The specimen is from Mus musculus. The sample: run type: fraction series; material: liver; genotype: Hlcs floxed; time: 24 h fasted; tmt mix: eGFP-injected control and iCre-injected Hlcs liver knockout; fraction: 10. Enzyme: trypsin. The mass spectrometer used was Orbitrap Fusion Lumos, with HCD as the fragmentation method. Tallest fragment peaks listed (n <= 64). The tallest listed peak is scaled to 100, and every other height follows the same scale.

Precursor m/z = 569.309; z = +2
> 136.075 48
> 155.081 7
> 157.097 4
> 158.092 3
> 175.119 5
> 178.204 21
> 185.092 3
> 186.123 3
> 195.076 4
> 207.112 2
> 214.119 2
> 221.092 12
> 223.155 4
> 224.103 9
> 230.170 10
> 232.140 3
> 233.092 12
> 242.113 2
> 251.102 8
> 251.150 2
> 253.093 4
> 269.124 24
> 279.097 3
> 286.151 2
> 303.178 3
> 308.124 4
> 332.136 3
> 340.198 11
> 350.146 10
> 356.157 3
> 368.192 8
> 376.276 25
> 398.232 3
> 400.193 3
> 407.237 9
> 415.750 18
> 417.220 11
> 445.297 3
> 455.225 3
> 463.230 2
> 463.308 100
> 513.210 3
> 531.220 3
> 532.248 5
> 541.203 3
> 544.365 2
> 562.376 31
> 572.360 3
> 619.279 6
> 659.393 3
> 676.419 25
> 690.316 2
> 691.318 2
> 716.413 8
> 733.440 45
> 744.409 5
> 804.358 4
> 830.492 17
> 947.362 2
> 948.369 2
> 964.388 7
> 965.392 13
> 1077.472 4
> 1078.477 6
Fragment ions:
* 376.276 = y1
* 463.308 = y2
* 562.376 = y3
* 676.419 = y4
* 733.440 = y5
* 830.492 = y6
* 415.750 = y6++
* 221.092 = b2
* 308.124 = b3
* 445.297 = y2-H2O
* 544.365 = y3-H2O
* 659.393 = y4-NH3
* 716.413 = y5-NH3
* 407.237 = y6-NH3++
* 155.081 = int. PG
* 157.097 = int. SP-CO
* 185.092 = int. SP
* 186.123 = int. NV-CO
* 214.119 = int. NV
* 224.103 = int. GSP-H2O
* 242.113 = int. GSP
* 269.124 = int. PGN
* 356.157 = int. SPGN
* 368.192 = int. PGNV
* 455.225 = int. PGNVS
* 136.075 = imm(Y)
* 230.170 = intact tag
Peptide call: YGSPGNVSK[+229.1629] (confidence 0.99)
Elemental formula: C47[13C]4H81N12[15N]O16; Monoisotopic mass: 1136.6029 Da; Bond coverage: 7 of 8; Source protein: Importin-7 (Ipo7, Q9EPL8); Species: Mus musculus